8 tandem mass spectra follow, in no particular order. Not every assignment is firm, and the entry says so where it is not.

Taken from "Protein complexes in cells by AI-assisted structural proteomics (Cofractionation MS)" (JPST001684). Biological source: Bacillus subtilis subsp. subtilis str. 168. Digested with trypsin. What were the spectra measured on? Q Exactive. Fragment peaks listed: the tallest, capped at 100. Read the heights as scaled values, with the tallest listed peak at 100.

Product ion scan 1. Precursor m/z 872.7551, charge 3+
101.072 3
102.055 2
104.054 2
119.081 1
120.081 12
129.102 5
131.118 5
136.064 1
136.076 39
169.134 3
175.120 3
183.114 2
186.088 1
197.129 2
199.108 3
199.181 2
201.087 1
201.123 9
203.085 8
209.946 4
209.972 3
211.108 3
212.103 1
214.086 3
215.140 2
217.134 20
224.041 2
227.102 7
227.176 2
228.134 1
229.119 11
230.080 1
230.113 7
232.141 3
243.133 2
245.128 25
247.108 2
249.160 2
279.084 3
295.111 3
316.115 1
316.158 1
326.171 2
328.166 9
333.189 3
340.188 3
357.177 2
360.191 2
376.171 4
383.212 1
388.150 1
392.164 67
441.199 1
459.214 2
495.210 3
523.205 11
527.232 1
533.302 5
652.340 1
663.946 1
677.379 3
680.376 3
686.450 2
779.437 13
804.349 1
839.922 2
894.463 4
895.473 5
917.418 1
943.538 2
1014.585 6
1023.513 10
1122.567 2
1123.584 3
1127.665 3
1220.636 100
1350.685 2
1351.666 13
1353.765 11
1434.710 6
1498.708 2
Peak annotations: no ion series assigned
Peptide: unknown

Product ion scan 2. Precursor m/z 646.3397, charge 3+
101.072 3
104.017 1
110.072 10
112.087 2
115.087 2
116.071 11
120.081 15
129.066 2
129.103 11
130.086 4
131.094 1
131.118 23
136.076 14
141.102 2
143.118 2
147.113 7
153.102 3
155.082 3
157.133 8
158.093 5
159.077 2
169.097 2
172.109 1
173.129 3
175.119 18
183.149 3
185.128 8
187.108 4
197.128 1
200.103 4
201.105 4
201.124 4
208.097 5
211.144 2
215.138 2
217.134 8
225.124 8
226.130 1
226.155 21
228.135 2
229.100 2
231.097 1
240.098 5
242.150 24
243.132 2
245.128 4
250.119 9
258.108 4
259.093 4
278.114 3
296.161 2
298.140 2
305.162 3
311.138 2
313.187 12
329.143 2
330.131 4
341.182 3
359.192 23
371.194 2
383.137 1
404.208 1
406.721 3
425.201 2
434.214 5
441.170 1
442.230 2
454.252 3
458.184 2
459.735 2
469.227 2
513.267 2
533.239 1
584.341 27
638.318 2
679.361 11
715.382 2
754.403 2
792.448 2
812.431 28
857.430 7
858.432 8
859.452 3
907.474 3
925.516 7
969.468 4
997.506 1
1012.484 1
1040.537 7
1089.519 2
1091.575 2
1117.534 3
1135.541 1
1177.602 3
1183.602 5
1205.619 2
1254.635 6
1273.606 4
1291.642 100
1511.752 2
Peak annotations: y1 +R = 175.119, y6 = 858.432, b2 +EI = 243.132, b7 = 812.431, b7++ = 406.721, b8 +I = 925.516, y1-NH3 = 158.093, b2-H2O = 225.124, b3-H2O = 296.161, b8-H2O++ = 454.252, a2 = 215.138, immonium R-NH3 = 112.087, immonium F = 120.081, immonium Y = 136.076, immonium K(ac) = 143.118
Peptide: EIAK[+42.0106]DRGIPGYFNMKR
Confidence: 25%
Runners-up: none

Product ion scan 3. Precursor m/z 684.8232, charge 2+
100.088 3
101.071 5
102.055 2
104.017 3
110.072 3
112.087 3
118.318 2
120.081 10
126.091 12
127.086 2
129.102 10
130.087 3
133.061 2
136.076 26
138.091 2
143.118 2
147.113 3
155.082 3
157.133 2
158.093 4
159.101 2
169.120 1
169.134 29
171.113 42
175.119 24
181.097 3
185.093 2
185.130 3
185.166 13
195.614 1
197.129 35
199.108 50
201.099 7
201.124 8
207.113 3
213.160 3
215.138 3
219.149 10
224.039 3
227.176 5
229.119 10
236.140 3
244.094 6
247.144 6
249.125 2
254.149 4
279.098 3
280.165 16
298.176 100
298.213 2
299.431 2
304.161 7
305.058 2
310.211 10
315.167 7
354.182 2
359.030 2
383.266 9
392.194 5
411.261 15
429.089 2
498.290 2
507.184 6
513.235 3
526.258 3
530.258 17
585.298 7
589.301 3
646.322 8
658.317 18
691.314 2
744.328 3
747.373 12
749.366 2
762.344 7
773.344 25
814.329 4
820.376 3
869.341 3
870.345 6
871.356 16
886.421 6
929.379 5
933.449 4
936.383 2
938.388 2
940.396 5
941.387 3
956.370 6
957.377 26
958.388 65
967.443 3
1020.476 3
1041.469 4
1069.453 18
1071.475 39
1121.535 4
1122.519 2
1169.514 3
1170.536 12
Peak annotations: no ion series assigned
Peptide: no confident match

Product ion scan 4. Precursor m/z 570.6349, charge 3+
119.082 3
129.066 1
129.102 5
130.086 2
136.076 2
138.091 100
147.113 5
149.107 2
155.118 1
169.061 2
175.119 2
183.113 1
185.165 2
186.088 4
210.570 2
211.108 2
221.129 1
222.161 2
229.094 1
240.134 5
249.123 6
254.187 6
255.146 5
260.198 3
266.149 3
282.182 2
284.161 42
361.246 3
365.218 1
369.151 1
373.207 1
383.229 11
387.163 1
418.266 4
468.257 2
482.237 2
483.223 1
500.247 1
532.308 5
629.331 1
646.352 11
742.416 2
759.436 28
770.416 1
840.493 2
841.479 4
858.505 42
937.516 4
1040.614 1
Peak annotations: no ion series assigned
Peptide: unknown

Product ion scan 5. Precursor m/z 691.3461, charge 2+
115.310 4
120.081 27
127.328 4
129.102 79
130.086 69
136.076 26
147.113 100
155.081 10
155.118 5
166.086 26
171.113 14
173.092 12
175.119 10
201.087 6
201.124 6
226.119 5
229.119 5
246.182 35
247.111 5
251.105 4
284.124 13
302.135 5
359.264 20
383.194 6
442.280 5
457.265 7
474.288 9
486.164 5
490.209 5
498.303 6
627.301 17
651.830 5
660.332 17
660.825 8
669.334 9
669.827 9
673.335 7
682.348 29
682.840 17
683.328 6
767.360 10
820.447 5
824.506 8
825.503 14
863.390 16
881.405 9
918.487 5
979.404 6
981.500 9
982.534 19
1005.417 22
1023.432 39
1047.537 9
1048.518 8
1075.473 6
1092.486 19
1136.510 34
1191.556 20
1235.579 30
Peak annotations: no ion series assigned
Peptide: unidentified

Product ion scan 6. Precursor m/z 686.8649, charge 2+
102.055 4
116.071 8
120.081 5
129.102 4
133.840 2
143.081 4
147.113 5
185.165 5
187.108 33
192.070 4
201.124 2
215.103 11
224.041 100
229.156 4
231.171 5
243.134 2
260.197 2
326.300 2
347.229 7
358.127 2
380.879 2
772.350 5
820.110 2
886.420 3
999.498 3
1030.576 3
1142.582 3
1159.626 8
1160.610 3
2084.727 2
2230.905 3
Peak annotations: no ion series assigned
Peptide: no confident match

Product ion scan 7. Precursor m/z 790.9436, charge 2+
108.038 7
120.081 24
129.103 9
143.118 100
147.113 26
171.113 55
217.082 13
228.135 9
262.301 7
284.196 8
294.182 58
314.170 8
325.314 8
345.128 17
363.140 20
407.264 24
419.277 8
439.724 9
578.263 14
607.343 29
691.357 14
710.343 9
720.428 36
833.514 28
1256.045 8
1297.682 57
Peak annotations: no ion series assigned
Peptide: no reliable match

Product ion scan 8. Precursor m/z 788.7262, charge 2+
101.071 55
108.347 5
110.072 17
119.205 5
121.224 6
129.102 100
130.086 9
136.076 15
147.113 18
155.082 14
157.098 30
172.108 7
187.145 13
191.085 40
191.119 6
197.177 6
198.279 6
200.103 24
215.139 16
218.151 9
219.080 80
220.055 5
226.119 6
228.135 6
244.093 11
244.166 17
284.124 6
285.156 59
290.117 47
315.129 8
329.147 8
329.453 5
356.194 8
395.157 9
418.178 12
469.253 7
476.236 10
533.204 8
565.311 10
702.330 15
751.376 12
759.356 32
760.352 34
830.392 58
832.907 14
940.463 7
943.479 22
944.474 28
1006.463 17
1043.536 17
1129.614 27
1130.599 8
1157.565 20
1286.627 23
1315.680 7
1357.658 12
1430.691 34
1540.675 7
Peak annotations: no ion series assigned
Peptide: unknown